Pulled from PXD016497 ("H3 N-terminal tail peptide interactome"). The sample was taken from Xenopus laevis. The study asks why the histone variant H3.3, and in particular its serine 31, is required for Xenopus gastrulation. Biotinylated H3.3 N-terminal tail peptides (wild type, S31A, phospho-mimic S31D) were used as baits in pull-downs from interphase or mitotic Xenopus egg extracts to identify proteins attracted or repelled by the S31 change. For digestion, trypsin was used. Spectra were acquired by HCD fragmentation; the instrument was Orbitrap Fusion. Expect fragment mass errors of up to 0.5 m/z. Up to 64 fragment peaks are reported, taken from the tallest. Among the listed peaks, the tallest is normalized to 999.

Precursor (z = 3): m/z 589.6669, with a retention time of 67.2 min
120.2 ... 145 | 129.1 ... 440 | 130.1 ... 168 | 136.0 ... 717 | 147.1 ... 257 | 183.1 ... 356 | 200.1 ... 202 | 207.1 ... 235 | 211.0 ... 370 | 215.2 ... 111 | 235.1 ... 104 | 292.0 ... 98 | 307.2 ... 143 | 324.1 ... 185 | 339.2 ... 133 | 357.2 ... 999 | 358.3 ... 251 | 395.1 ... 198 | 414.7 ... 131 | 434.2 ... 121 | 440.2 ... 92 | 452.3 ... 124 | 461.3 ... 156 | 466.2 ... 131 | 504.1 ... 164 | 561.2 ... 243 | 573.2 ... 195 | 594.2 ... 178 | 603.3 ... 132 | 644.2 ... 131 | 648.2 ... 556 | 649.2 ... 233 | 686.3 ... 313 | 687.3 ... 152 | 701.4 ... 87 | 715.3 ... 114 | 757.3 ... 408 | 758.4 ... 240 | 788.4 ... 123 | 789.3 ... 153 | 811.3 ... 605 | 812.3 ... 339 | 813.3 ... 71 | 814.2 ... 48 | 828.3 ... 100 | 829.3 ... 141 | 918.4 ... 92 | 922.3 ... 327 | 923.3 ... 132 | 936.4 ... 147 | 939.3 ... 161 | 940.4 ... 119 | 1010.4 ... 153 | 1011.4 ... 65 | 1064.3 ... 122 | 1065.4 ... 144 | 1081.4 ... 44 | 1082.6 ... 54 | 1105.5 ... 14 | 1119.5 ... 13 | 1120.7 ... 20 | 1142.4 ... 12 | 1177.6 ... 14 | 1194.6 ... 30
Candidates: {"AYKPLIAAQYSGFPIK": "99%"}
Modifications: none | Precursor error: +1.2 ppm | Intensity explained: 63% | Backbone bonds with an ion: 11 of 15 | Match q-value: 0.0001 | Observed mass: 1765.979 Da | Order not shown by the fragments: A1-Y2, K3-L5, P14-I15
Peak identities: 357.2 -> y3 | 136.0 -> Y immonium | 811.3 -> y7 | 648.2 -> y6 | 129.1 -> y1-H2O | 757.3 -> b7 | 812.3 -> y7 isotope | 922.3 -> y8-NH3 | 686.3 -> b6 | 147.1 -> y1 | 358.3 -> y3 isotope | 561.2 -> y5 | 758.4 -> b7 isotope | 649.2 -> y6 isotope | 573.2 -> b5 | 504.1 -> y4 | 939.3 -> y8 | 461.3 -> y8-H2O²⁺ | 1010.4 -> y9 | 687.3 -> b6 isotope | 339.2 -> y3-H2O | 923.3 -> y8-NH3 isotope | 414.7 -> b8²⁺ | 940.4 -> y8 isotope | 235.1 -> b2 | 828.3 -> b8 | 1011.4 -> y9 isotope | 1081.4 -> y10 | 1194.6 -> y11 | 1119.5 -> b10